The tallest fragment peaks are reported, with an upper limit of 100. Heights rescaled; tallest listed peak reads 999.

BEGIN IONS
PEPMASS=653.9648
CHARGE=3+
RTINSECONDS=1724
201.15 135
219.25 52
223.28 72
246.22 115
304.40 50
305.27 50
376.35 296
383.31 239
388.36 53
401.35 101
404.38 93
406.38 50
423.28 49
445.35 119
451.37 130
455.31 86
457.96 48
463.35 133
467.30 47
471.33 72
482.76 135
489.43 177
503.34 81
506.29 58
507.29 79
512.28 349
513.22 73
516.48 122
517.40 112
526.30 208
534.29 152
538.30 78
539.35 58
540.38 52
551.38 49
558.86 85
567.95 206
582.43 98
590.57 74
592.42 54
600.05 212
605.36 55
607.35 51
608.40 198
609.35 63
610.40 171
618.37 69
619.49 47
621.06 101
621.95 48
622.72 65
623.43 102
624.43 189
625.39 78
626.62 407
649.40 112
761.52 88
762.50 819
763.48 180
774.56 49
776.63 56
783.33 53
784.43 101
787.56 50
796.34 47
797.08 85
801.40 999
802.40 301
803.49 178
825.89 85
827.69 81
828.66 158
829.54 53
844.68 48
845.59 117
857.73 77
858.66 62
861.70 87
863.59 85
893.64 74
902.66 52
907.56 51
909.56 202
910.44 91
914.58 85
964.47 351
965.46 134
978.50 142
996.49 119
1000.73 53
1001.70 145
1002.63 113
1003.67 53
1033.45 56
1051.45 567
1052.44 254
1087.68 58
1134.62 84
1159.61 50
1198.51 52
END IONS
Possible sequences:
1. (itraq8)-ASADLM(ox)SYC(cam)EEHAR: 99%
Modifications: an iTRAQ 8-plex tag on the N-terminus, oxidation on M6 and carbamidomethylation on C9
Chemical formula: C73[13C]7H126N23[15N]O29S2
Calculated mass: 1958.8769 Da
Precursor error: -2.2 ppm
Intensity explained: 51%
Backbone bonds with an ion: 12 of 13
Residues whose order the peaks leave open: C9-E10
Ion assignments: 246.22 = y2; 383.31 = y3; 512.28 = y4; 801.40 = y6; 401.35 = y6(2+); 964.47 = y7; 482.76 = y7(2+); 1051.45 = y8; 526.30 = y8(2+); 1198.51 = y9; 600.05 = y9(2+); 376.35 = b1; 463.35 = b2; 534.29 = b3; 649.40 = b4; 762.50 = b5; 909.56 = b6; 996.49 = b7; 1159.61 = b8; 893.64 = b13(2+); 1033.45 = y8-H2O; 445.35 = b2-H2O; 506.29 = a3; 513.22 = y4+i; 763.48 = b5+i; 802.40 = y6+i; 910.44 = b6+i; 965.46 = y7+i; 1052.44 = y8+i

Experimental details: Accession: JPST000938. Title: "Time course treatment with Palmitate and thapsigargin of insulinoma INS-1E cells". The sample originates from Rattus rattus. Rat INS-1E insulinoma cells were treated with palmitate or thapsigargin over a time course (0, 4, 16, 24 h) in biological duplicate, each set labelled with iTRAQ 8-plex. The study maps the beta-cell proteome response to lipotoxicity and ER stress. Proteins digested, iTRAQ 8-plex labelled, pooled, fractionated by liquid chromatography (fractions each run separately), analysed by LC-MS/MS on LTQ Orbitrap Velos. Recorded for this sample: material: INS-1E insulinoma cells; strain: INS-1E. The digest was prepared with trypsin. The instrument was LTQ Orbitrap Velos, and the fragmentation method was CID. MS2 resolution: low (0.5 m/z tolerance).